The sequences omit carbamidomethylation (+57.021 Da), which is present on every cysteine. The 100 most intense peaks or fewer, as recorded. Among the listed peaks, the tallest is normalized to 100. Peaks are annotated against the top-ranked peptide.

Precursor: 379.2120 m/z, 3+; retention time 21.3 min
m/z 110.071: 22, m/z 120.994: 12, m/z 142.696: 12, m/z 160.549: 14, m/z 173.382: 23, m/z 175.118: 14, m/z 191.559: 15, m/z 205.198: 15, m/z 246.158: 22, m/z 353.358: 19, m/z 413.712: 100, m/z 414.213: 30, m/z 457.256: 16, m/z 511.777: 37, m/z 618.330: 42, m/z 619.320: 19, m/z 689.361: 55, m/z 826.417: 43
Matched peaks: y1 (175.118), y2 (246.158), y6 (618.330), y7 (689.361), y8 (826.417), y8²⁺ (413.712), y10²⁺ (511.777), H immonium (110.071), y8²⁺ isotope (414.213)
Top candidate: LPVHAGDSLAR
Chance of being right: 0.99
Modified residues: none
Precursor mass error: -0.3 ppm
Matched intensity: 71%
Protein's organism: Ferrimicrobium acidiphilum
Measured neutral mass: 1134.614 Da
Order not fixed by the main ion series: P2-V3, G6-L9

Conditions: Organism: Ferrimicrobium acidiphilum DSM 19497. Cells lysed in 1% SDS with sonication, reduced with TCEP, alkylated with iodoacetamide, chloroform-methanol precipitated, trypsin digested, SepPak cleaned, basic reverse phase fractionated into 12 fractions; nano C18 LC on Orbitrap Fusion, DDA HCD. Conditions of this sample: strain: DSM 19497; material: cells. Proteolysis: trypsin. Instrument used: Orbitrap Fusion. Fragmentation used: HCD.